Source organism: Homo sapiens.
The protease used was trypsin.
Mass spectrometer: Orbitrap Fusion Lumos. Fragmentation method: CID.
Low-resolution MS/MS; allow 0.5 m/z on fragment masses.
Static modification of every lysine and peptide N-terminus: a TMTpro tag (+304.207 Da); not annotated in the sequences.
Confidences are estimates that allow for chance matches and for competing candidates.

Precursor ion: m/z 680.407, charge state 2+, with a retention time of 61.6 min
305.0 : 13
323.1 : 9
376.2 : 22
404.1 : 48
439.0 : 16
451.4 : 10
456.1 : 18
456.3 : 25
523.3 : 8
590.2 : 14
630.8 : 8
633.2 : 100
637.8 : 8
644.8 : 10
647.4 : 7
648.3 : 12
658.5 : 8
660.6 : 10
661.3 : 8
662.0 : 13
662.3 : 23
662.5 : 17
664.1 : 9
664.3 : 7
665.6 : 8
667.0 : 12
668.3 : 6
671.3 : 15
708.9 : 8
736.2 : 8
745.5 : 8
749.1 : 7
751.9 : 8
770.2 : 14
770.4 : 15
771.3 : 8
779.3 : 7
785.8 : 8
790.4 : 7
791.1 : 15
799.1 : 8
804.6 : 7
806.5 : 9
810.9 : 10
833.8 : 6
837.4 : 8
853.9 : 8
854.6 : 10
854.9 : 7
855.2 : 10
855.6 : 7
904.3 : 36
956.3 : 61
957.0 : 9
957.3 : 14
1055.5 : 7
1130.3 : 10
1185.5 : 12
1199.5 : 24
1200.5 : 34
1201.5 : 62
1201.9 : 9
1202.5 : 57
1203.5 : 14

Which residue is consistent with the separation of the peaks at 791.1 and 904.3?
The residue matching the gap of 113.2 is leucine or isoleucine (L/I), residue mass 113.1.

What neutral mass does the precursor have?
Using (m/z − 1.00728) × 2, the mass is 1358.799 Da.

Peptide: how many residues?
The peptide has 9 residues.

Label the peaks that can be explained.
y4 456.3
y7 770.4
y8 956.3
b1 404.1
b2 590.2
b4 791.1
b5 904.3
b8 1185.5
b7-NH3 1055.5
a1 376.2
precursor-H2O++ 671.3
y7 iso1 771.3

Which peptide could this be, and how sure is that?
VWSNIPAIR (confidence 95%)

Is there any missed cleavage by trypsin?
Missed cleavages: none.